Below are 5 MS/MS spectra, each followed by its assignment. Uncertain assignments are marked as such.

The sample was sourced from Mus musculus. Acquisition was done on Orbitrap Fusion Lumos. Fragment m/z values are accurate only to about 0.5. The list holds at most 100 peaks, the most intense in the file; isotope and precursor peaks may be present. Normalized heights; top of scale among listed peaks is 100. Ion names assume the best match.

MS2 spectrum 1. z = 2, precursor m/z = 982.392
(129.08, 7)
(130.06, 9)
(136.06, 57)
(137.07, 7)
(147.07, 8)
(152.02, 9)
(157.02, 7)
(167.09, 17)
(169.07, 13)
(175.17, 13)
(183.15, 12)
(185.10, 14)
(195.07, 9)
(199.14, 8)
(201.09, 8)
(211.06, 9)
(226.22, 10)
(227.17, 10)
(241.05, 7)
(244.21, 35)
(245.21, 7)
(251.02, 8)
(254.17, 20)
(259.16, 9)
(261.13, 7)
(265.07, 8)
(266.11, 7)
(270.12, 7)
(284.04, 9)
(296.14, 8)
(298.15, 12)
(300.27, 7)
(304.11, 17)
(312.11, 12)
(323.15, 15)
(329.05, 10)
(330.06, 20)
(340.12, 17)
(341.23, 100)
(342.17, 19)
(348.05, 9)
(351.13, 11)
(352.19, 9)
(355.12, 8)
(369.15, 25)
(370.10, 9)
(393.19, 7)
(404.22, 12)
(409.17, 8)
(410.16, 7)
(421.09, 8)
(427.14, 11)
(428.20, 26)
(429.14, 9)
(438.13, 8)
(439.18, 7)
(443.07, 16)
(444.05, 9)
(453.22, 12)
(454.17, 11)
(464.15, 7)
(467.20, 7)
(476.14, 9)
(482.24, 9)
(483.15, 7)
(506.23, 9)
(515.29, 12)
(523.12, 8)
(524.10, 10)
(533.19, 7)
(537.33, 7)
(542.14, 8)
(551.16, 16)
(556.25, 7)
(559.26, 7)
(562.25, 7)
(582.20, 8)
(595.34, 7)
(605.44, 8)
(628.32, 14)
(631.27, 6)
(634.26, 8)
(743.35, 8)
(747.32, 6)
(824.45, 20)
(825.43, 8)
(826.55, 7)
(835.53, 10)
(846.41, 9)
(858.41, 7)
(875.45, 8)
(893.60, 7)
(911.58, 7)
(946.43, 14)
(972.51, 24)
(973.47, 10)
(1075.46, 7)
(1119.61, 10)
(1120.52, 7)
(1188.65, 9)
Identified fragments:
147.07: y1 +K
244.21: y2 +P
341.23: y3 +P
428.20: y4 +S
515.29: y5 +S
628.32: y6 +L
824.45: y8 +PV
265.07: b2 +S[+79.9663]P
467.20: b4 +SD
747.32: b6 +LS[+79.9663]
129.08: y1-H2O
130.06: y1-NH3
226.22: y2-H2O
227.17: y2-NH3
323.15: y3-H2O
893.60: y9-H3PO4
1119.61: y11-H3PO4
167.09: b2-H3PO4
254.17: b3-H3PO4
369.15: b4-H3PO4
482.24: b5-H3PO4
562.25: b5-H2O
370.10: b4-H3PO4 isotope
429.14: y4 isotope
825.43: y8 isotope
Putative IDs:
* S[+79.9663]PSDLS[+79.9663]PES[+79.9663]PVLSSPPK, 0.80
* SPS[+79.9663]DLS[+79.9663]PES[+79.9663]PVLSSPPK, 0.20
The site of the modification is ambiguous.

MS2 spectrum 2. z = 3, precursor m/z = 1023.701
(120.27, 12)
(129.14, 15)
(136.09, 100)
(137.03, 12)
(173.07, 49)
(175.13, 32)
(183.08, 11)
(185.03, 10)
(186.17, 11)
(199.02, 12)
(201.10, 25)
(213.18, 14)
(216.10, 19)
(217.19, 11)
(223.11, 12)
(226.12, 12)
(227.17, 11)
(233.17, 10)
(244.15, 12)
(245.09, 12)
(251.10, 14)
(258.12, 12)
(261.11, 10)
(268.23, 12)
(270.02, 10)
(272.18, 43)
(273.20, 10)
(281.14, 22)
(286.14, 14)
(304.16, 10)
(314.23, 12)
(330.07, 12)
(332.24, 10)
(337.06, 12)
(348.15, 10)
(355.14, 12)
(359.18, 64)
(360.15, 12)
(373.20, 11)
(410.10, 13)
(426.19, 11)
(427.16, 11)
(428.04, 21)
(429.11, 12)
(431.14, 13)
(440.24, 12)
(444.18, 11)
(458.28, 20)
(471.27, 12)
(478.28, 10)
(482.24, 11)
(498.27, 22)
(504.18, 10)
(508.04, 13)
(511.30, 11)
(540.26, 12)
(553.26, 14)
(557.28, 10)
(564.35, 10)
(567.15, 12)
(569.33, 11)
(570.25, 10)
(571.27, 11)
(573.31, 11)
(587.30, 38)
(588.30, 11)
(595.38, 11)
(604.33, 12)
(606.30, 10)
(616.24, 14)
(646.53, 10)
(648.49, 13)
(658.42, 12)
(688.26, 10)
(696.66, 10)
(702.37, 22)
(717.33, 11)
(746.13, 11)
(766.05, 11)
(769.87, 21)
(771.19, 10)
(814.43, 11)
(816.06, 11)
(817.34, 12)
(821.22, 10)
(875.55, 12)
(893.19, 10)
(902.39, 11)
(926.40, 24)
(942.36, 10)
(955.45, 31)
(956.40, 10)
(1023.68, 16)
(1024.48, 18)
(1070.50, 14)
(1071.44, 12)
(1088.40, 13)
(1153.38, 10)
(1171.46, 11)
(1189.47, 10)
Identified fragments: none
Putative IDs: not identified

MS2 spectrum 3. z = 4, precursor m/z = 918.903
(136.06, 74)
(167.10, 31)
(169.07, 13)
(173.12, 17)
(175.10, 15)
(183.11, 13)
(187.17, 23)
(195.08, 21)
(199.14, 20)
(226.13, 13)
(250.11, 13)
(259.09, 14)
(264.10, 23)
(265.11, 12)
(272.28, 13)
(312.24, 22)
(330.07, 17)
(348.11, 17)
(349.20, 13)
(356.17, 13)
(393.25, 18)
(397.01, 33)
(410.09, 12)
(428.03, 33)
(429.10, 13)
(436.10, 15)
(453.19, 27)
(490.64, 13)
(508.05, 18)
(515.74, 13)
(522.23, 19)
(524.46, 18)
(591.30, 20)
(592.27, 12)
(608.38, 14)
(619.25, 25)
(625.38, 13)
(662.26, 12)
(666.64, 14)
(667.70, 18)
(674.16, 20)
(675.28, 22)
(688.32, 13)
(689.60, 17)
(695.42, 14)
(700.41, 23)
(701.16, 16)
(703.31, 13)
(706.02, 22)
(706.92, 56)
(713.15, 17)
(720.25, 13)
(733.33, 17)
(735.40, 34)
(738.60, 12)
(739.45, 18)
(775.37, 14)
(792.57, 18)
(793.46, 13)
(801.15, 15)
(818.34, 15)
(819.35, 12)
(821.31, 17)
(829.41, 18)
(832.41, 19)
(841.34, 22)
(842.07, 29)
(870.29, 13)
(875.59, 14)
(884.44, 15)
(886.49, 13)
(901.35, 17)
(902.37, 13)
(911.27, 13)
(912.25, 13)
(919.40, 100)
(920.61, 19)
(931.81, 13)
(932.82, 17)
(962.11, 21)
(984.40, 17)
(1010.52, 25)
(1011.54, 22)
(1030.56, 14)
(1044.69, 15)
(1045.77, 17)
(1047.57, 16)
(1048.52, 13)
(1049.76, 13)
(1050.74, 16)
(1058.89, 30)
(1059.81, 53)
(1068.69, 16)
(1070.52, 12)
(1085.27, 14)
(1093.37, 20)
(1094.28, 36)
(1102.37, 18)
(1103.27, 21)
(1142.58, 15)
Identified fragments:
175.10: y1 +R
272.28: y2 +P
428.03: y3 +R
264.10: y4++ +V
695.42: y6 +AP
792.57: y7 +P
397.01: y7++
1047.57: y10 +PAS
735.40: y14++
1010.52: y19++
1058.89: y20++ +P
1142.58: y21++ +S[+79.9663]
199.14: b2 +TP
818.34: b7
1102.37: b19++
591.30: b6-H3PO4
720.25: b7-H3PO4
984.40: b9-H3PO4
348.11: b3-H2O or y6++
429.10: y3 isotope
1048.52: y10 isotope
Putative IDs:
* TPS[+79.9663]PPEEPS[+79.9663]PLPS[+79.9663]PTAS[+79.9663]PNHTLAPASPAPVRPR, 0.75
* T[+79.9663]PSPPEEPS[+79.9663]PLPS[+79.9663]PTAS[+79.9663]PNHTLAPASPAPVRPR, 0.05
* TPS[+79.9663]PPEEPS[+79.9663]PLPS[+79.9663]PT[+79.9663]ASPNHTLAPASPAPVRPR, 0.05
The site of the modification is ambiguous.

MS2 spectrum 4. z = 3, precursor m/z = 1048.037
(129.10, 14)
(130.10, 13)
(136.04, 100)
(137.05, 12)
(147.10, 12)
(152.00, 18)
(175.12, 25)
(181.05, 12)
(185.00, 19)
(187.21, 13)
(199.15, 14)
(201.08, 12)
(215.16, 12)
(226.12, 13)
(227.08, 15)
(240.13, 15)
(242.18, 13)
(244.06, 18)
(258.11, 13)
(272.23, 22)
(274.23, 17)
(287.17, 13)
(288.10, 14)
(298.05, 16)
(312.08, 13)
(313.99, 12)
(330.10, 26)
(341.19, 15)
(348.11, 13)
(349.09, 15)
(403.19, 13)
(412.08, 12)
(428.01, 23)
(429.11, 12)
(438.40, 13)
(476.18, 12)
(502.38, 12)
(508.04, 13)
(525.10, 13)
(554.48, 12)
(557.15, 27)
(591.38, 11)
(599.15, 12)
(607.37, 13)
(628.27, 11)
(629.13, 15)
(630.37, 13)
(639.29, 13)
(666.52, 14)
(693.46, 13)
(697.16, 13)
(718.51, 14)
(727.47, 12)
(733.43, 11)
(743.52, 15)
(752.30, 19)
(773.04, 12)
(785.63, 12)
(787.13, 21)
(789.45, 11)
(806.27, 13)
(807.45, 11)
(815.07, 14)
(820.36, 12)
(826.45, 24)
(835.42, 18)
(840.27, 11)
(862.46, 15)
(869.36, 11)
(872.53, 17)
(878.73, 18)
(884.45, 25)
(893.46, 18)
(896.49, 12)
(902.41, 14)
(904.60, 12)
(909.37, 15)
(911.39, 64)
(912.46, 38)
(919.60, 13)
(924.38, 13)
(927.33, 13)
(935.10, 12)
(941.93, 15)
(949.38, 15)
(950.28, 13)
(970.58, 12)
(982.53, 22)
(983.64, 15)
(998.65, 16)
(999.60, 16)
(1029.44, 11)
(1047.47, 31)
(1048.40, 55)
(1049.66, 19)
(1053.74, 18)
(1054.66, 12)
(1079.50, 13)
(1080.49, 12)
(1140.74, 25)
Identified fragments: none
Putative IDs: unknown

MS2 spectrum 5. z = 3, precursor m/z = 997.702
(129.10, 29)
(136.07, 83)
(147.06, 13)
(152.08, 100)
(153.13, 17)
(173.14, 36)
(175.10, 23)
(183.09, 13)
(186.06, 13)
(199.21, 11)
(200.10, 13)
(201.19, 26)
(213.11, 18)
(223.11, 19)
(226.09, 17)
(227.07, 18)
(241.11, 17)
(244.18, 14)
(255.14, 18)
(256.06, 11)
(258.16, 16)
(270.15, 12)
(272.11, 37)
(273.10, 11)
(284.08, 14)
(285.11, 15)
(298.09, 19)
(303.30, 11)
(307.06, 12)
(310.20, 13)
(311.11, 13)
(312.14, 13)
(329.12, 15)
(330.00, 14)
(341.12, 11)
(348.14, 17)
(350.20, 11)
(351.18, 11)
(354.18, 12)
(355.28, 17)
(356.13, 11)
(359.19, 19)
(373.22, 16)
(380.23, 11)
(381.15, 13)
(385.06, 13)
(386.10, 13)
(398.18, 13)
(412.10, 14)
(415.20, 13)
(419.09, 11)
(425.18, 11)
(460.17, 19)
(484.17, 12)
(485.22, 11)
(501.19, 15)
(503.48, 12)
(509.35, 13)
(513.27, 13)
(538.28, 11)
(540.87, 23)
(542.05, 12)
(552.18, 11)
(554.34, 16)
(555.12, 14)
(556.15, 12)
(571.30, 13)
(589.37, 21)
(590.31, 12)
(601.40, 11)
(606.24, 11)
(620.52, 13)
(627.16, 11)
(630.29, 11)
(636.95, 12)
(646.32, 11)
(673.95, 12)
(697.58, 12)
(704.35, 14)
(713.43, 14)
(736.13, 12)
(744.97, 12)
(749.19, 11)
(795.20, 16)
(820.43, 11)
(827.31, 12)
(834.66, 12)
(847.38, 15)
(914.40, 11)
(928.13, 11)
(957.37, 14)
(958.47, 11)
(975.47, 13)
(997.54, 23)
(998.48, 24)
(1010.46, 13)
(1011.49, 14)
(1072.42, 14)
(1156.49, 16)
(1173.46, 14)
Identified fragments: none
Putative IDs: no reliable match